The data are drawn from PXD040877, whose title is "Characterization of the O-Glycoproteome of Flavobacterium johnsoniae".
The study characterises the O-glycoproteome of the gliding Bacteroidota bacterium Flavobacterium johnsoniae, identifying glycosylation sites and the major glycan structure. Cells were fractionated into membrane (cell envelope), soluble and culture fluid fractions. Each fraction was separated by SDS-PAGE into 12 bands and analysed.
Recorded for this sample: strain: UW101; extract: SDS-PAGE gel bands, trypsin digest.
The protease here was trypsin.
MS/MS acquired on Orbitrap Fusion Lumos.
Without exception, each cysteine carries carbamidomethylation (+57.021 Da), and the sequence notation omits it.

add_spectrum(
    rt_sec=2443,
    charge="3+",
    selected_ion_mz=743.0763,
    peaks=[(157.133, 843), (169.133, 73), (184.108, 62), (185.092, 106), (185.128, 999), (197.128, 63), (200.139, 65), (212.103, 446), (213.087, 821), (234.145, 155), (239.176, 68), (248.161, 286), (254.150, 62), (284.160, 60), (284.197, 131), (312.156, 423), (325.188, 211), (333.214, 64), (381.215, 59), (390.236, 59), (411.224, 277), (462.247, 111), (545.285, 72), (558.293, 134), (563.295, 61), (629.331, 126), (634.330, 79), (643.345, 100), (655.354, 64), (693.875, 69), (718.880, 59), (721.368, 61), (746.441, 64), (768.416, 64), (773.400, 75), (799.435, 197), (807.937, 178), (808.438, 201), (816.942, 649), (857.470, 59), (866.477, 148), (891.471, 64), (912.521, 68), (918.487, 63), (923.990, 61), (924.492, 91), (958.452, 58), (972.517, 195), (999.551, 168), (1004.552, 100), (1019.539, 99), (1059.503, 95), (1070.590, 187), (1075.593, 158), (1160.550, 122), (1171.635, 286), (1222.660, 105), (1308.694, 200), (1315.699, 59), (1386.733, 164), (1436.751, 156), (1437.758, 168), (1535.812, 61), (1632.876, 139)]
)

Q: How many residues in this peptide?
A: Length: 22 residues.

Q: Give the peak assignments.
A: 248.161 (y2 +TK) | 411.224 (y3 +Y) | 558.293 (y4 +F) | 629.331 (y5 +A) | 799.435 (y7 +GL) | 912.521 (y8 +L) | 999.551 (y9 +S) | 1070.590 (y10 +A) | 1171.635 (y11 +T) | 1308.694 (y12 +H) | 1436.751 (y14 +GA) | 718.880 (y14^2) | 1535.812 (y15 +V) | 768.416 (y15^2) | 1632.876 (y16 +P) | 816.942 (y16^2) | 866.477 (y17^2 +V) | 923.990 (y18^2 +D) | 972.517 (y19^2 +P) | 185.128 (b2 +AI) | 284.197 (b3 +V) | 1315.699 (b14) | 807.937 (y16-H2O^2) | 857.470 (y17-H2O^2) | 157.133 (a2) | 169.133 (int. VP-CO) | 185.092 (int. PD-CO) | 197.128 (int. VP) | 213.087 (int. PD) | 254.150 (int. PVG) | 312.156 (int. VPD) | 325.188 (int. PVGA) | 462.247 (int. PVGAH) | 563.295 (int. PVGAHT) | 808.438 (y16-H2O^2 M+1) | 924.492 (y18^2 M+1) | 1437.758 (y14 M+1)

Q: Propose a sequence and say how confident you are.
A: AIVPDVPVGAHTASLGLAFYTK 0.99

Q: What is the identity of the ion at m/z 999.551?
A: The ion at m/z 999.551 is y9, corresponding to the last 9 residues (SLGLAFYTK), charge 1+.

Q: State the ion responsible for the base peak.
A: The ion at m/z 185.128 is b2, corresponding to the first 2 residues (AI), charge 1+.

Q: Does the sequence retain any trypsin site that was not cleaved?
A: Missed sites: 0.